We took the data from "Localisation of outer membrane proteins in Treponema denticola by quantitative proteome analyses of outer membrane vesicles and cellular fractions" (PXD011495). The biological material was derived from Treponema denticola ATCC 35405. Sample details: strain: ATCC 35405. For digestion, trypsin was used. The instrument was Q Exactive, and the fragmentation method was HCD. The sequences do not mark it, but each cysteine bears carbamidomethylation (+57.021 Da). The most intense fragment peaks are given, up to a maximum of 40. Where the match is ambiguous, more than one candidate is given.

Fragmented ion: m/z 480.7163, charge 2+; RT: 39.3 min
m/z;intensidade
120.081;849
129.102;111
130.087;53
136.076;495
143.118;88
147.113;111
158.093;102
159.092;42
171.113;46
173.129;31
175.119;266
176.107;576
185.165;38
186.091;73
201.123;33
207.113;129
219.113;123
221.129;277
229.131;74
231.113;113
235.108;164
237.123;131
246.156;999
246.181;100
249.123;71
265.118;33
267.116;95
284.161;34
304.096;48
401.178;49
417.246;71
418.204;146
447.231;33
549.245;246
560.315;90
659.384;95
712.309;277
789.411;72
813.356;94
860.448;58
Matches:
1. FTYMGDAR: 99%
Chemical formula: C42H61N11O13S; Calculated mass: 959.4171 Da; Error: +1.0 ppm; Backbone bonds with an ion: 6 of 7; Taxon: Treponema denticola; Measured neutral mass: 959.418 Da; Residues the ladder does not order: G5-D6
Peaks accounted for:
y_1 +R	175.119
y_2 +A	246.156
y_4 +GD	418.204
y_5 +M	549.245
y_6 +Y	712.309
y_7 +T	813.356
b_2 +FT	249.123
y_1-NH3	158.093
y_2-NH3	229.131
y_4-NH3	401.178
b_2-H2O	231.113
a_2	221.129
internal TY-CO	237.123
internal TY	265.118
internal MGD	304.096
imm F	120.081
imm Y	136.076